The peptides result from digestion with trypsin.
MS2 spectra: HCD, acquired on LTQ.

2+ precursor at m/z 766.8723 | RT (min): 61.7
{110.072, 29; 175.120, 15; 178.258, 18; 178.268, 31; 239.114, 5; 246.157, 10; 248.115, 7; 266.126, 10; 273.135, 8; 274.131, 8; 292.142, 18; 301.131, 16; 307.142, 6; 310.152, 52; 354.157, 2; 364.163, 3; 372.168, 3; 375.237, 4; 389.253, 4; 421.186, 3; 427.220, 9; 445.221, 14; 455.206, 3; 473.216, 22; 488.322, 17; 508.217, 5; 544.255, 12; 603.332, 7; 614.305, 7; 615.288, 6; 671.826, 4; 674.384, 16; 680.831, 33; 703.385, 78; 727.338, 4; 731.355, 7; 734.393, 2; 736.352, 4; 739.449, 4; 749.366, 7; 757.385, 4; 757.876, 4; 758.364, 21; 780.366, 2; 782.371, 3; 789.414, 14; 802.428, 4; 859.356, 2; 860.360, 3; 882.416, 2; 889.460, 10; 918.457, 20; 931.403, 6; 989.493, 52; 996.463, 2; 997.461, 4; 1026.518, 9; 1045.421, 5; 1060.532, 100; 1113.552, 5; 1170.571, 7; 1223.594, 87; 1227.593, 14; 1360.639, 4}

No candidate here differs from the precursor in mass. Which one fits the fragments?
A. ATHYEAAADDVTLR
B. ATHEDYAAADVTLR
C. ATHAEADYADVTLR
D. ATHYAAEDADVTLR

Answer: D

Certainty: very high
Fragment matches: {"175.120": "y1", "389.253": "y3", "488.322": "y4", "674.384": "y6", "789.414": "y7", "918.457": "y8", "989.493": "y9", "1060.532": "y10", "1223.594": "y11", "680.831": "y12^2", "731.355": "y13^2", "310.152": "b3", "473.216": "b4", "544.255": "b5", "615.288": "b6", "859.356": "b8", "1045.421": "b10", "671.826": "y12-H2O^2", "292.142": "b3-H2O", "455.206": "b4-H2O", "445.221": "a4", "757.876": "precursor-H2O^2", "758.364": "precursor-NH3^2", "239.114": "internal TH", "273.135": "internal HY-CO", "301.131": "internal HY", "372.168": "internal HYA", "110.072": "immonium H"}